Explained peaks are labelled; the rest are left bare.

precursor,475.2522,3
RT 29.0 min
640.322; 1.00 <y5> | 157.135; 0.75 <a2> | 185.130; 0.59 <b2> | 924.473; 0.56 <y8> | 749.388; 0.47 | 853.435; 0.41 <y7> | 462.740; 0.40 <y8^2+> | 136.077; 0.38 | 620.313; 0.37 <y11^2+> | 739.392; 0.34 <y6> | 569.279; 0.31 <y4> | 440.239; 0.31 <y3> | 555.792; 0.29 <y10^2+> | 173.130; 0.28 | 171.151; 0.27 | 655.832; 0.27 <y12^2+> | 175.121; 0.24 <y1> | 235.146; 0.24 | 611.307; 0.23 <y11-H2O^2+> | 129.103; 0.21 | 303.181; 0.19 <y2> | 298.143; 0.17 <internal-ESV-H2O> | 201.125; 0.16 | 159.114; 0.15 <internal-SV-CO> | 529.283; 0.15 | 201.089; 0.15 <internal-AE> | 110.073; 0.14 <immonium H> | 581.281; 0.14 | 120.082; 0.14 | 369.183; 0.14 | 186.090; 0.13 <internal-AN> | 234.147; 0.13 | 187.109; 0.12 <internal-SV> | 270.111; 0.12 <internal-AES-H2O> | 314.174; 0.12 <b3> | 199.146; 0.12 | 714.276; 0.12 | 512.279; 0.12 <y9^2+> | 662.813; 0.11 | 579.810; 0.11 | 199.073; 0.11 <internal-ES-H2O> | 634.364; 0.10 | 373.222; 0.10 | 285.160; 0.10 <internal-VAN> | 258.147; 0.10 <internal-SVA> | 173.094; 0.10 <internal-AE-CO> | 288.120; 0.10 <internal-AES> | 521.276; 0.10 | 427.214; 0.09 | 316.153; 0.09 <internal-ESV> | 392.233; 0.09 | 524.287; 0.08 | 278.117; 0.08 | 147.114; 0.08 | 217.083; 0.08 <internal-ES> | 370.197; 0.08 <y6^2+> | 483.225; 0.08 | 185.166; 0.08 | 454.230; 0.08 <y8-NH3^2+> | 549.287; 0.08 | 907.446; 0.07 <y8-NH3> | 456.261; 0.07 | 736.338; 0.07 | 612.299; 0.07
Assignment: LAESVANVAEHQR, secure
Modifications: none | Chemical formula: C59H98N20O21 | Calculated monoisotopic mass: 1422.7215 Da | Precursor error: +9.3 ppm | Share of listed intensity explained: 66% | Backbone bonds with an ion: 12 of 12 | Organism: Homo sapiens | Neutral mass: 1422.735 Da | Residues whose order the peaks leave open: none

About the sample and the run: In terms of species, the sample is from Homo sapiens. Fragmentation = HCD.